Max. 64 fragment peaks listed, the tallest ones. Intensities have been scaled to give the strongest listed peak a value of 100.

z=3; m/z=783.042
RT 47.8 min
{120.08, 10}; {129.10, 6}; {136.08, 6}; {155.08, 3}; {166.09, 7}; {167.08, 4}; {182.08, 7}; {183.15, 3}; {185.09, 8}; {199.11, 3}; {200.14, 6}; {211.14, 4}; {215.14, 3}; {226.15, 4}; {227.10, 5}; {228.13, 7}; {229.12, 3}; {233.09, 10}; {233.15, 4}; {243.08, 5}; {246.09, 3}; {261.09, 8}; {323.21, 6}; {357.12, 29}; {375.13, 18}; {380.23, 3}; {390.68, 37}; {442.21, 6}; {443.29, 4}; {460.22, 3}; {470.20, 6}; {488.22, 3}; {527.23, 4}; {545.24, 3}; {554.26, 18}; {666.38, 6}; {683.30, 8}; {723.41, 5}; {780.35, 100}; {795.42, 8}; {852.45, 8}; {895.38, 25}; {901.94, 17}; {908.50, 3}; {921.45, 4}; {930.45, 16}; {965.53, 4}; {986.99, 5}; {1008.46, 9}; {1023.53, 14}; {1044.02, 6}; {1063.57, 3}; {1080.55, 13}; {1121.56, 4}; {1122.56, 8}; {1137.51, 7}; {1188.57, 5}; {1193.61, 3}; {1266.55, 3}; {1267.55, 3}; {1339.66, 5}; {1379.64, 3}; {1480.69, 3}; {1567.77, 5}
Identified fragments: 136.08 is imm(Y) | 155.08 is GP internal | 182.08 is y1 | 199.11 is PE-CO internal | 200.14 is NL-CO internal | 215.14 is TL internal | 226.15 is PK internal | 227.10 is PE internal | 228.13 is NL internal | 229.12 is LD internal | 233.09 is a2 | 243.08 is b2-H2O | 246.09 is MN internal | 261.09 is b2 | 323.21 is PPK internal | 357.12 is b3-H2O | 375.13 is b3 | 380.23 is GPPK internal | 390.68 is y6^2+ | 460.22 is a4 | 470.20 is b4-H2O | 488.22 is b4 | 527.23 is b5-H2O | 545.24 is b5 | 554.26 is y4 | 666.38 is PPKTLE internal | 683.30 is y5 | 780.35 is y6 | 895.38 is y7 | 901.94 is y15^2+ | 921.45 is y16-H2O^2+ | 930.45 is y16^2+ | 986.99 is y17^2+ | 1008.46 is y8 | 1044.02 is y18^2+ | 1063.57 is b10-H2O | 1137.51 is y9 | 1266.55 is y10 | 1267.55 is y10 iso1 | 1339.66 is b12 | 1379.64 is y11 | 1480.69 is y12 | 1567.77 is b14
Top hit: EMNLGPPKTLEELDPESREY (confidence 0.99)
PTMs: none | Elemental formula: C101H159N25O37S | Theoretical neutral mass: 2346.1049 Da | Intensity explained: 77% | Cleavages seen: 14 of 19 | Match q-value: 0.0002 | Residues the ladder does not order: E1-M2, P6-K8, S17-E19

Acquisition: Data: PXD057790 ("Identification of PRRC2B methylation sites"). Derived from Homo sapiens. Recorded for this sample: strain: HEK 293T; extract: chymotrypsin digest. Protease: chymotrypsin. For these measurements the instrument was Q Exactive and fragmentation was done by HCD.